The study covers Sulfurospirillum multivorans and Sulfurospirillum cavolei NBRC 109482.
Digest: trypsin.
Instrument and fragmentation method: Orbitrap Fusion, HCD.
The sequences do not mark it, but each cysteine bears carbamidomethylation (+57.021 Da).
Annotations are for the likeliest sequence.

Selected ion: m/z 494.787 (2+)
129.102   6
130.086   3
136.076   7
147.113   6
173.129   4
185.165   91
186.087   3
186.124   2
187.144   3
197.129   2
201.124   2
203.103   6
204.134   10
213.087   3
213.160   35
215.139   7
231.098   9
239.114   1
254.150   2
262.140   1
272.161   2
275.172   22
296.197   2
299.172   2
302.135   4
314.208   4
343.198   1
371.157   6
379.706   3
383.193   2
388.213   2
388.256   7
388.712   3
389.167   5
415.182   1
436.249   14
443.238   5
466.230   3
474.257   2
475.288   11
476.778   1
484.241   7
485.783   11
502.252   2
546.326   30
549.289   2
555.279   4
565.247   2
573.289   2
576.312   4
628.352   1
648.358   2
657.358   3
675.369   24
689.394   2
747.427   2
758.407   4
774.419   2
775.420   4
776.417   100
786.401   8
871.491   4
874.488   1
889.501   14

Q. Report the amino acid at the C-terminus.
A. Lysine (K).

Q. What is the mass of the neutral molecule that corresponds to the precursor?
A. 987.559 Da, i.e. (m/z − 1.00728) × 2.

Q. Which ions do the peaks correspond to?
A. 776.417 [y8], 185.165 [a2], 213.160 [b2], 546.326 [y6], 675.369 [y7], 275.172 [y3], 436.249 [y9-18^2], 889.501 [y9], 475.288 [y5], 485.783 [prec-18^2], 204.134 [y2], 231.098 [internal TE], 215.139 [internal LT], 388.256 [y4], 129.102 [y1-18], 203.103 [internal TE-28], 147.113 [y1], 389.167 [internal TEAS], 173.129 [internal SI-28], 302.135 [internal TEA], 871.491 [y9-18], 758.407 [y8-18], 314.208 [b3], 388.712 [y8^2], 657.358 [y7-18], 187.144 [internal LT-28], 379.706 [y8-18^2], 130.086 [y1-17], 213.087 [internal TE-18], 296.197 [b3-18], 201.124 [internal SI], 186.124 [y2-18], 254.150 [internal ASI-18], 197.129 [internal LT-18], 272.161 [internal ASI], 343.198 [internal ASIA]

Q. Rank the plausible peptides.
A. VLTEASIAGK - confident

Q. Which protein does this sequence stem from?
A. DNA-directed RNA polymerase subunit beta' (rpoC, A0AA86AKX5, Sulfurospirillum multivorans), residues 1461 to 1470.

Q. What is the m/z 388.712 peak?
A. The ion y8^2 gives the peak at m/z 388.712; it corresponds to the last 8 residues (TEASIAGK), charge 2+.

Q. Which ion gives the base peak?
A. m/z 776.417 is identified as y8, representing the last 8 residues (TEASIAGK), charge 1+.

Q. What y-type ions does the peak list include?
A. y1, y2, y3, y4, y5, y6, y7, y8 and y9.